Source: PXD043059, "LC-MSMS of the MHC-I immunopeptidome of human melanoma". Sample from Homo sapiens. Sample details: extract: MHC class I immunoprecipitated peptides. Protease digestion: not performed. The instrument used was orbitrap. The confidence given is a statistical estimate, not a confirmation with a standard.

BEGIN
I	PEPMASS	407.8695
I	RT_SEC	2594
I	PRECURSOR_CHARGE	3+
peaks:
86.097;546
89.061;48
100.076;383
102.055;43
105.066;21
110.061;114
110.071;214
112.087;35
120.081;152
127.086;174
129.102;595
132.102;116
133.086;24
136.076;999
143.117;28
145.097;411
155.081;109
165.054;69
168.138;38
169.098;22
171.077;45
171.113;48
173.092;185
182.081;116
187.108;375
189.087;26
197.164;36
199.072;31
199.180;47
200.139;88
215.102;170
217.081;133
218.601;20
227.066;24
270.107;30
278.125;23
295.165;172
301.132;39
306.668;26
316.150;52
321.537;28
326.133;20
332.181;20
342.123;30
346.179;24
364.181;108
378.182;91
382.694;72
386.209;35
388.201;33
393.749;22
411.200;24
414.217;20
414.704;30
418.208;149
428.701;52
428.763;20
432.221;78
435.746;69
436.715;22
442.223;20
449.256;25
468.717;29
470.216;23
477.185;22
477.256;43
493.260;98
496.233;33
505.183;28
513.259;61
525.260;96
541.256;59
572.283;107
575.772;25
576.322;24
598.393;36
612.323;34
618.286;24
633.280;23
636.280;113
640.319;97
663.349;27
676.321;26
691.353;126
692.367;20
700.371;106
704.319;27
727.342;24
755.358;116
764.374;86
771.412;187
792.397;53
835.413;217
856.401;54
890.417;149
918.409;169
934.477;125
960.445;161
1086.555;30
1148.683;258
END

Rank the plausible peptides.
ATDVAKGM[Oxidation]HYL
Est. probability: 0.99

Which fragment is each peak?
imm L/I (86.10), imm H (110.07), y1 (132.10), imm Y (136.08), a2 (145.10), b2-18 (155.08), b2 (173.09), b3-18 (270.11), y2 (295.17), internal TDV (316.15), internal GM[Oxidation]H (342.12), y6^2+ (382.69), y7-64^2+ (386.21), y7^2+ (418.21), y3 (432.22), internal KGM[Oxidation]H (470.22), y9-64^2+ (493.26), internal GM[Oxidation]HY (505.18), y9^2+ (525.26), y5-64 (572.28), y10^2+ (575.77), y5 (636.28), y6 (764.37), y7-64 (771.41), y7 (835.41), y8 (934.48), y10-64 (1086.56)

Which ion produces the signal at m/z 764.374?
The peak at m/z 764.374 is assigned to y6, which represents the last 6 residues (KGMHYL), charge 1+.

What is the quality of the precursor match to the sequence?
Theoretical m/z 407.8693; mass error +0.6 ppm.